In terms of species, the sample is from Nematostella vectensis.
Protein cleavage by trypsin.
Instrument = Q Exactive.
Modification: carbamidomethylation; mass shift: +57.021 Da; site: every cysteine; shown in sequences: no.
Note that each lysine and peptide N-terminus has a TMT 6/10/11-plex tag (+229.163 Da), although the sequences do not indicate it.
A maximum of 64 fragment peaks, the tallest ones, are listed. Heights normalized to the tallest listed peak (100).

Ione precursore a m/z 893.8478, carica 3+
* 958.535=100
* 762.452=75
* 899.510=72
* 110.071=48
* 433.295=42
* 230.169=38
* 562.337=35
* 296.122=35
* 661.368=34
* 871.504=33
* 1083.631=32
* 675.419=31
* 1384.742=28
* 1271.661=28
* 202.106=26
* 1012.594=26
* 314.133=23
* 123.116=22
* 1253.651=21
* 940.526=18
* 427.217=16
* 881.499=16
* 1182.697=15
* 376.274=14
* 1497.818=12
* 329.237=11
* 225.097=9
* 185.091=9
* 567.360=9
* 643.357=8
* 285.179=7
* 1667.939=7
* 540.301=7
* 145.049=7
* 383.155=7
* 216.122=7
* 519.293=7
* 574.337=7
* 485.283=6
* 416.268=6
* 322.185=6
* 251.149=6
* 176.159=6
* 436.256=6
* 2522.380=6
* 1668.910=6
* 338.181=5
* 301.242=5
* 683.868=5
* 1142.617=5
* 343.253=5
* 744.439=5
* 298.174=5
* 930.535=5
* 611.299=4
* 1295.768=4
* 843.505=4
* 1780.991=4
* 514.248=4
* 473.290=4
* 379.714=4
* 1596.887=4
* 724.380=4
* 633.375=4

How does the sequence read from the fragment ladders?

The precursor is at m/z 893.8478, its charge is 3+, and its neutral mass is 2678.522 Da.

y-ion series, C-terminus onward, starting at 19.018 (water plus a proton):
y1 376.274: +357.256 = K(+229.16)
y2 433.295: +57.021 = G
y3 562.337: +129.042 = E
y4 675.419: +113.082 = L/I
y5 762.452: +87.033 = S
y6 899.510: +137.058 = H
y7 1012.594: +113.084 = L/I
y8 1083.631: +71.037 = A
y9 1182.697: +99.066 = V
Subtracting the last y ion from MH+: 1496.83 = a stretch of undetermined residues

b series from the N-terminal end, starting value H+ (1.007):
b1 329.237: +328.230 = V with the terminal +229.16
b2 416.268: +87.031 = S
b3 473.290: +57.022 = G
b4 574.337: +101.047 = T
b5 661.368: +87.031 = S
b7 871.504: +210.136 = a gap consistent with L/I + P
b8 958.535: +87.031 = S
b10 1142.617: +184.082 = a gap consistent with P + S
b11 1271.661: +129.044 = E
b12 1384.742: +113.081 = L/I
b13 1497.818: +113.076 = L/I
b14 1596.887: +99.069 = V
b15 1667.939: +71.052 = A

Sequence with mass gaps: VSGTS{210.136}S{184.082}ELLVALHSLEGK. Mass does not tell L from I, so L stands for either.

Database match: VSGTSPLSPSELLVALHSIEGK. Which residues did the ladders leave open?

PL weighs 210.137, for the gap of 210.136.
PS weighs 184.085, for the gap of 184.082.
Peptide mass: 2678.526 Da (calculated).

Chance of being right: 0.99
Assigned peaks: b8 (958.535), y5 (762.452), y6 (899.510), immonium H (110.071), y2 (433.295), cleaved tag (230.169), y3 (562.337), internal-PSE-H2O (296.122), b5 (661.368), b7 (871.504), y8 (1083.631), y4 (675.419), b12 (1384.742), b11 (1271.661), y7 (1012.594), internal-PSE (314.133), b11-H2O (1253.651), b8-H2O (940.526), internal-PSEL (427.217), y6-H2O (881.499), y9 (1182.697), y1 (376.274), b13 (1497.818), b1 (329.237), internal-HS (225.097), internal-SP (185.091), b5-H2O (643.357), b15 (1667.939), internal-PSELL (540.301), b4 (574.337), b2 (416.268), internal-ALH (322.185), internal-LH (251.149), internal-LHS (338.181), a1 (301.242), b10 (1142.617), y5-H2O (744.439), internal-SPL (298.174), a8 (930.535), internal-PLSPSE (611.299), a7 (843.505), b3 (473.290), b14 (1596.887), a5 (633.375)